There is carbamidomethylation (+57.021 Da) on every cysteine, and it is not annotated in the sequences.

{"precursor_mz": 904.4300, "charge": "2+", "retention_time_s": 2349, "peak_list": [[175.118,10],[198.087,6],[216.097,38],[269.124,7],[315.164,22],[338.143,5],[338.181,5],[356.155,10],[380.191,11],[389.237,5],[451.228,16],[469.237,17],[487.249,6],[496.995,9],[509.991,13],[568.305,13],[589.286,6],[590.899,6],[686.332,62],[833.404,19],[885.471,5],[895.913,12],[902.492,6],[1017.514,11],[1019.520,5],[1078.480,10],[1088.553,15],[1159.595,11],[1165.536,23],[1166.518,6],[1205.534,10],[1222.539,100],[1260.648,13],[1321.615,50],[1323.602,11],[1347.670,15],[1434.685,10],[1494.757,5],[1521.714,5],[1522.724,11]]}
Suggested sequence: GGTASLVGSNMFPNHYR (near certain, 99%)
Monoisotopic mass: 1806.8472 Da; Precursor error: -0.9 ppm; Matched intensity: 68%; Protein match: Transcription factor RelB (RELB, Q01201); Taxon: Homo sapiens; Precursor neutral mass: 1806.845 Da
Peak annotations:
175.118,y1
198.087,b3-H2O
216.097,b3
269.124,b4-H2O
338.181,y2
356.155,b5-H2O
469.237,b6-H2O
487.249,b6
568.305,b7-H2O
589.286,y4
686.332,y5
833.404,y6
895.913,p-NH3 2+
1078.480,y8
1165.536,y9
1205.534,y10-NH3
1222.539,y10
1321.615,y11
1434.685,y12
1521.714,y13

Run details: Sample species: Homo sapiens. Fragmentation method: HCD.